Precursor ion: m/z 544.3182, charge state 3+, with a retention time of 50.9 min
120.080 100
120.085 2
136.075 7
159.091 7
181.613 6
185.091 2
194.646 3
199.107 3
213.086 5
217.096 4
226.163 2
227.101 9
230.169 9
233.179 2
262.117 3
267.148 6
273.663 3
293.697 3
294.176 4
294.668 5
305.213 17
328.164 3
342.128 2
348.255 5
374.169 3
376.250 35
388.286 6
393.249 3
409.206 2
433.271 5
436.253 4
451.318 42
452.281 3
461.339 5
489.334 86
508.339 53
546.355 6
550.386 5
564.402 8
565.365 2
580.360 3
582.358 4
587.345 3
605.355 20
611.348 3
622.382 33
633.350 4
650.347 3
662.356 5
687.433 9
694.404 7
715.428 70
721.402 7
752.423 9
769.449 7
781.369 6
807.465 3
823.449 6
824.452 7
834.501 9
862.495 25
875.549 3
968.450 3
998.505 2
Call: [+304.2071]-ALPEFFNGK[+304.2071]
Match probability: 0.99
PTMs: a TMTpro tag on the N-terminus and a TMTpro tag on K9
Formula: C65[13C]14H121N13[15N]4O19
Monoisotopic mass: 1629.9376 Da
Precursor mass error: -2.9 ppm
Backbone bonds with an ion: 7 of 8
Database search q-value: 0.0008
Measured neutral mass: 1629.933 Da
Order not shown by the fragments: P3-E4
Ions assigned:
120.080 100 immonium F
120.085 2 none
136.075 7 none
159.091 7 none
181.613 6 none
185.091 2 none
194.646 3 none
199.107 3 int(PE-CO)
213.086 5 none
217.096 4 none
226.163 2 y(1)++
227.101 9 int(PE)
230.169 9 none
233.179 2 none
262.117 3 int(FN)
267.148 6 none
273.663 3 none
293.697 3 none
294.176 4 none
294.668 5 none
305.213 17 whole tag
328.164 3 none
342.128 2 none
348.255 5 a(1)+
374.169 3 int(PEF)
376.250 35 b(1)+
388.286 6 none
393.249 3 none
409.206 2 none
433.271 5 none
436.253 4 none
451.318 42 y(1)+
452.281 3 none
461.339 5 a(2)+
489.334 86 b(2)+
508.339 53 y(2)+
546.355 6 none
550.386 5 none
564.402 8 none
565.365 2 none
580.360 3 none
582.358 4 none
587.345 3 none
605.355 20 y(3)-NH3+
611.348 3 none
622.382 33 y(3)+
633.350 4 none
650.347 3 none
662.356 5 none
687.433 9 a(4)+
694.404 7 none
715.428 70 b(4)+
721.402 7 none
752.423 9 y(4)-NH3+
769.449 7 y(4)+
781.369 6 none
807.465 3 none
823.449 6 none
824.452 7 none
834.501 9 a(5)+
862.495 25 b(5)+
875.549 3 none
968.450 3 none
998.505 2 none

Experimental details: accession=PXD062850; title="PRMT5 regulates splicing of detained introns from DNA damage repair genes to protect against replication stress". Sample species: Homo sapiens. The sample: material: Merkel cell carcinoma cells. The digest was prepared with trypsin. Fragment spectra were generated by HCD and measured on Orbitrap Eclipse.